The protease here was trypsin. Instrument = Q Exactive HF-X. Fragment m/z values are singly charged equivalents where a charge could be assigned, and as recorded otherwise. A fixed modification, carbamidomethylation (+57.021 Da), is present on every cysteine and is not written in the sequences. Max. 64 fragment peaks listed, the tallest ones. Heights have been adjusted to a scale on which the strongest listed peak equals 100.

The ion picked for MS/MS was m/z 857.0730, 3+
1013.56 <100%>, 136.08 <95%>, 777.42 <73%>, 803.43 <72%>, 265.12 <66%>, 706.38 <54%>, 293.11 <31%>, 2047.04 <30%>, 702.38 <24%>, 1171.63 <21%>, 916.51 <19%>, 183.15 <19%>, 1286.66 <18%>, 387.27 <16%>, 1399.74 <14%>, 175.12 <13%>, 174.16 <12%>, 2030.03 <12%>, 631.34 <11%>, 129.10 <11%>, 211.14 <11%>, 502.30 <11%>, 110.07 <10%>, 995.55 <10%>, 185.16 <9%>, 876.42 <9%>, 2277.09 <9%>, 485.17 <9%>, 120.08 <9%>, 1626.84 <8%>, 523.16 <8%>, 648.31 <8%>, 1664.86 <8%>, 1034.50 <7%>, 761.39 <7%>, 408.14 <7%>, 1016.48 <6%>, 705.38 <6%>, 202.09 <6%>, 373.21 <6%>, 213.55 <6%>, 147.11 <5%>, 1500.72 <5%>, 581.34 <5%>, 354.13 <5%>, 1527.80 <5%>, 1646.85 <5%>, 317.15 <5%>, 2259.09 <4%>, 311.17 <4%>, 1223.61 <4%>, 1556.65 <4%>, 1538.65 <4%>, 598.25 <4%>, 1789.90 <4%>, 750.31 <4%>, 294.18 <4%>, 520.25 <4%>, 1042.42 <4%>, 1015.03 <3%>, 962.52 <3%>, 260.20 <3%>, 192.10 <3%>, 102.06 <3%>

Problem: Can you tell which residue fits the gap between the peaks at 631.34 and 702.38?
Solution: gap=71.04; residue=alanine (A); residue mass=71.04

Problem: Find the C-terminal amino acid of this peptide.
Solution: Arginine [R].

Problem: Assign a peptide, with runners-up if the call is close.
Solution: YEDDPDGLHQLDGTPLTAEDIVR [0.99]

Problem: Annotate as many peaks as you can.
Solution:
Imm-E 102.06
Imm-H 110.07
Imm-Y 136.08
y1 175.12
internal PL-CO 183.15
internal PL 211.14
a2 265.12
b2 293.11
y3 387.27
b3 408.14
y4 502.30
internal PDGLH 520.25
b4 523.16
y5 631.34
internal PDGLHQ 648.31
y6 702.38
y7 803.43
y8 916.51
y9-H2O 995.55
y9 1013.56
y19-H2O^2+ 1015.03
b9 1042.42
y11 1171.63
y12 1286.66
y13 1399.74
y14 1527.80
b14-H2O 1538.65
b14 1556.65
y15-H2O 1646.85
y15 1664.86
y19-NH3 2030.03
y19 2047.04
y21-H2O 2259.09
y21 2277.09

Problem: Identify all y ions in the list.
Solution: y1, y3, y4, y5, y6, y7, y8, y9, y11, y12, y13, y14, y15, y19 and y21.